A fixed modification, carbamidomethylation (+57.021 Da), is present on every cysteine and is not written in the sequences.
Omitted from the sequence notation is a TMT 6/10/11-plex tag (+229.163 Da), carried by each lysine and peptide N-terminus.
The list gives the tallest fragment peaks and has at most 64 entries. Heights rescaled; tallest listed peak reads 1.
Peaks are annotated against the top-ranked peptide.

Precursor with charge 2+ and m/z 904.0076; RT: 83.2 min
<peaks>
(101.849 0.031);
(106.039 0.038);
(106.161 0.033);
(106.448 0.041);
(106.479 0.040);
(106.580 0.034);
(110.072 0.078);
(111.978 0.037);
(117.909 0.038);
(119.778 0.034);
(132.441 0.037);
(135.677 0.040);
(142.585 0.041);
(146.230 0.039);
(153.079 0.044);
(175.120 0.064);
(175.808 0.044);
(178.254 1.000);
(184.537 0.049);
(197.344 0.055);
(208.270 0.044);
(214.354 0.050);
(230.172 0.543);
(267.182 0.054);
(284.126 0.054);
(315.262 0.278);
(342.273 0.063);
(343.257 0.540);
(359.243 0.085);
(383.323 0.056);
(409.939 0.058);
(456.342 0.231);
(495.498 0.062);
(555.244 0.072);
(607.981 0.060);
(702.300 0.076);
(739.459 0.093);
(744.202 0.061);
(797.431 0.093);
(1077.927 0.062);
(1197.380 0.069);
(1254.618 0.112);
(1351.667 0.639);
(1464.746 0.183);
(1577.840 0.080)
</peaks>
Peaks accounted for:
175.120  y1 +R
359.243  y3 +LA
797.431  y7
1254.618  y12
1351.667  y13 +P
1464.746  y14 +L
343.257  b1 +I
456.342  b2 +L
739.459  b5 +PGE
315.262  a1
284.126  int PGE
555.244  int PGEAAE
110.072  immonium H
230.172  whole tag
Interpretation: ILPGEAAEATHELAR - 0.99
Mass error: +9.3 ppm
Intensity explained: 55%
Bonds covered: 7 of 14
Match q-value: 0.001
Protein match: Electron transfer flavoprotein subunit beta (Dhaf_2862, B8FXG6)
Species: Desulfitobacterium hafniense
Observed mass: 1806.001 Da
Order not fixed by the main ion series: G4-E5, A6-E8, A9-E12, L13-A14

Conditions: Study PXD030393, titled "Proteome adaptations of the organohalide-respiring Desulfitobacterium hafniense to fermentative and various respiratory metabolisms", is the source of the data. The sample comes from Desulfitobacterium hafniense DCB-2. Recorded for this sample: strain: DCB-2; material: cells; extract: OFF-Gel peptide fraction; fraction: 03. Protease used: trypsin. Recorded with HCD fragmentation (instrument: Orbitrap Fusion Lumos).